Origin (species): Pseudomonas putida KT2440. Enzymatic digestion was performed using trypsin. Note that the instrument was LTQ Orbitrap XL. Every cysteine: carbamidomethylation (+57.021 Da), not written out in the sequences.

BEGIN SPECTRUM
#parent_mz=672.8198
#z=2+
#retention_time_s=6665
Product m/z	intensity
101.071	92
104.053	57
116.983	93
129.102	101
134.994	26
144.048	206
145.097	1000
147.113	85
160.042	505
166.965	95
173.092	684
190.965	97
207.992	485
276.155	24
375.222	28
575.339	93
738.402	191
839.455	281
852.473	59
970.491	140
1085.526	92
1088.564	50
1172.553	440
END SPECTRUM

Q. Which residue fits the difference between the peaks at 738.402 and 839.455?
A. Gap of 101.053 observed, consistent with residue mass 101.048 for threonine (T).

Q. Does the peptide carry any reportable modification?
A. No modifications to list.

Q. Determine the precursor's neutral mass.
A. M = (m/z − 1.00728) × 2 = 1343.625 Da.

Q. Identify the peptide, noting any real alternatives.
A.
#1 TASDMTYSLVEK	99%

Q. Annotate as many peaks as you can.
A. 145.10 is a2, 173.09 is b2, 1172.55 is y10, 839.46 is y7, 738.40 is y6, 970.49 is y8, 129.10 is y1-18, 575.34 is y5, 1085.53 is y9, 147.11 is y1, 104.05 is immonium M, 375.22 is y3, 276.16 is y2

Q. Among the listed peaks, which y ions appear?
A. y1, y2, y3, y5, y6, y7, y8, y9 and y10.